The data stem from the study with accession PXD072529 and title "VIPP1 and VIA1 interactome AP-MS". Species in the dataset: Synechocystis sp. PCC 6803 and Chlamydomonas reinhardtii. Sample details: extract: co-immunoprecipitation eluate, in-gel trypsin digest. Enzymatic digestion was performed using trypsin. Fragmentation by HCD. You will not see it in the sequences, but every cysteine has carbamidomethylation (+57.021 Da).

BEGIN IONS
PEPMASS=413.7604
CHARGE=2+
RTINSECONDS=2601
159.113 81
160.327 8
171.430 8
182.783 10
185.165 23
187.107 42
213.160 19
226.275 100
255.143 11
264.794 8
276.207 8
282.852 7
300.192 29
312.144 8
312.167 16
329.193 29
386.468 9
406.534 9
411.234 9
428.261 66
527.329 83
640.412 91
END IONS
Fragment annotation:
329.193 → y3 +GPR
428.261 → y4 +V
527.329 → y5 +V
640.412 → y6 +I
187.107 → b2 +SV
300.192 → b3 +I
255.143 → y2-NH3
312.167 → y3-NH3
411.234 → y4-NH3
159.113 → a2
185.165 → internal-VI-CO
213.160 → internal-VI
Sequence: SVIVVGPR [very strong]
Formula: C37H67N11O10
Mass error: -1.2 ppm
Share of listed intensity explained: 74%
Bond coverage: 4 of 7
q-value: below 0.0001
Observed mass: 825.506 Da